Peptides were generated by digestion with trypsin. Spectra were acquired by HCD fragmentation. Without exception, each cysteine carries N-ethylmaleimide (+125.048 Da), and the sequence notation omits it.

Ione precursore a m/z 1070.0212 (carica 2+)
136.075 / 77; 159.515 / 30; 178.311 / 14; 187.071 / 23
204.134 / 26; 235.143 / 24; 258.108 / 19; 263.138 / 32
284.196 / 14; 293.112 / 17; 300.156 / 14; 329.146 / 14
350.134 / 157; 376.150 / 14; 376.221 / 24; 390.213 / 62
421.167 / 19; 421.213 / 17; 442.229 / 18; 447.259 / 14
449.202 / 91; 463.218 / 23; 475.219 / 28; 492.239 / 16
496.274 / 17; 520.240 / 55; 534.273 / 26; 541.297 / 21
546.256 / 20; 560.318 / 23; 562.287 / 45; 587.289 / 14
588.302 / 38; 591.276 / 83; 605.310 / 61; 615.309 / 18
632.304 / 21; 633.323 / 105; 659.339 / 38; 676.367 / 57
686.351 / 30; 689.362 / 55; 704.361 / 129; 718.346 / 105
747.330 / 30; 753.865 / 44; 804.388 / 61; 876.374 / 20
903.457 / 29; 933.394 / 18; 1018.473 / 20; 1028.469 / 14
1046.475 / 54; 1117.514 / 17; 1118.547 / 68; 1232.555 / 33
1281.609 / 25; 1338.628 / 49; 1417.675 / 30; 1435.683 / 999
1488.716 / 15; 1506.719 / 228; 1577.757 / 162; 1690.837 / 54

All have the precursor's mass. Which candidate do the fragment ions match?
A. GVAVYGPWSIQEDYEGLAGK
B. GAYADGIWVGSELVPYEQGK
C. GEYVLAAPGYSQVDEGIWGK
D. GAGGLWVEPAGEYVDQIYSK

Best fit: C
Matched b and y ions by option: 1 for A, 1 for B, 21 for C and 0 for D.

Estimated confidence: almost certain, 99%
Peak annotations: 1435.683 [y13], 1506.719 [y14], 1577.757 [y15], 350.134 [b3], 704.361 [b7], 718.346 [y13^2+], 633.323 [b6], 449.202 [b4], 136.075 [imm. Y], 1118.547 [y10], 390.213 [y3], 804.388 [y7], 676.367 [a7], 689.362 [y6], 1690.837 [y16], 1338.628 [y12], 562.287 [b5], 753.865 [y14^2+], 263.138 [int(YV)], 686.351 [b7-H2O], 1417.675 [y13-H2O], 903.457 [y8], 204.134 [y2], 1281.609 [y11], 235.143 [int(YV-CO)], 376.221 [int(YVL)], 187.071 [b2], 560.318 [y5], 632.304 [y11-H2O^2+], 615.309 [b6-H2O], 293.112 [int(EY)], 1488.716 [y14-H2O], 447.259 [int(YVLA)], 284.196 [int(VLA)], 300.156 [int(EGI)]